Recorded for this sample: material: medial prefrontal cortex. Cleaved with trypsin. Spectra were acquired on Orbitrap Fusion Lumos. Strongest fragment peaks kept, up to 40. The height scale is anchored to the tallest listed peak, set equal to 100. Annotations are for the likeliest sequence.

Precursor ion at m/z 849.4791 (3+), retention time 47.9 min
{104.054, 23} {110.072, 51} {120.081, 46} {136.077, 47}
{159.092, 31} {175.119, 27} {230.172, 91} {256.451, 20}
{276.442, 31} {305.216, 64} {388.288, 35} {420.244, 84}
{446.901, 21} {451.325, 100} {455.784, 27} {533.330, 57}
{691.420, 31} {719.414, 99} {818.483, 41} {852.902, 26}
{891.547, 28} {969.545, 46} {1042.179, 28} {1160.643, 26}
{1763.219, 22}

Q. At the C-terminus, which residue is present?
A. K, lysine.

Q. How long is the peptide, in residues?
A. It has 13 residues.

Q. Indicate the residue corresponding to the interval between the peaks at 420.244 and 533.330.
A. The spacing comes out at 113.086. That corresponds to leucine or isoleucine (L/I), residue mass 113.084.

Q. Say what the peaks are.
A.
immonium M	104.054
immonium W	159.092
intact tag	305.216
b1	420.244
y1	451.325
b2	533.330
a3	691.420
b3	719.414
b4	818.483
b7	1160.643

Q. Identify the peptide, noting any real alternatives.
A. [+304.2071]-DLWVNIDQMEK[+304.2071]DK[+304.2071] (prob. 99%)